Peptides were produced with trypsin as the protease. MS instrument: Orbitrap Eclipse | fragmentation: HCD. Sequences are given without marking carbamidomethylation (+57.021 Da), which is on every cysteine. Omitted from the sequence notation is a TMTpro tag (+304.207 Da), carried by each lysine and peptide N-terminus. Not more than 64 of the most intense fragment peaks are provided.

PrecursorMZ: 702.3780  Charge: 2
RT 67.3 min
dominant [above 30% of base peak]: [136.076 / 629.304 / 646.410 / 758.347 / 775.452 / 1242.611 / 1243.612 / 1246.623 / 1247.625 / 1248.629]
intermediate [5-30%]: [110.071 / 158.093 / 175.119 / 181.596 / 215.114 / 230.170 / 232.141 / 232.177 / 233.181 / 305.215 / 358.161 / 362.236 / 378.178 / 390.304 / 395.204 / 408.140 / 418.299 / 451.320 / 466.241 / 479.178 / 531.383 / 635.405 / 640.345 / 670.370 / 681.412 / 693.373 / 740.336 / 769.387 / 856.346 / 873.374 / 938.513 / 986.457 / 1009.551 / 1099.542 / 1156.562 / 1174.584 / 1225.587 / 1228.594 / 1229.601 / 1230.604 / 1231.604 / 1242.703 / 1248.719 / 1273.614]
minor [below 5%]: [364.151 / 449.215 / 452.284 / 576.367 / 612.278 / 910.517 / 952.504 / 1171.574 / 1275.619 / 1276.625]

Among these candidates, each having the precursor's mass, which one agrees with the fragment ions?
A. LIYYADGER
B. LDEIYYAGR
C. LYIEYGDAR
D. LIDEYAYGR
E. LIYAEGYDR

Option D. Ion types: b and y; matched: 6 for A, 9 for B, 4 for C, 14 for D and 6 for E.

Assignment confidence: 0.99
Fragment matches:
* 136.076 = immonium Y
* 158.093 = y1-NH3
* 175.119 = y1
* 215.114 = y2-NH3
* 232.141 = y2
* 305.215 = whole tag
* 358.161 = internal-IDE
* 364.151 = internal-EYA
* 378.178 = y3-NH3
* 390.304 = a1
* 395.204 = y3
* 408.140 = internal-DEY
* 418.299 = b1
* 449.215 = y4-NH3
* 466.241 = y4
* 479.178 = internal-DEYA
* 531.383 = b2
* 612.278 = y5-NH3
* 629.304 = y5
* 646.410 = b3
* 693.373 = precursor-H2O++
* 740.336 = y6-H2O
* 758.347 = y6
* 775.452 = b4
* 856.346 = y7-NH3
* 873.374 = y7
* 910.517 = a5
* 938.513 = b5
* 986.457 = y8
* 1009.551 = b6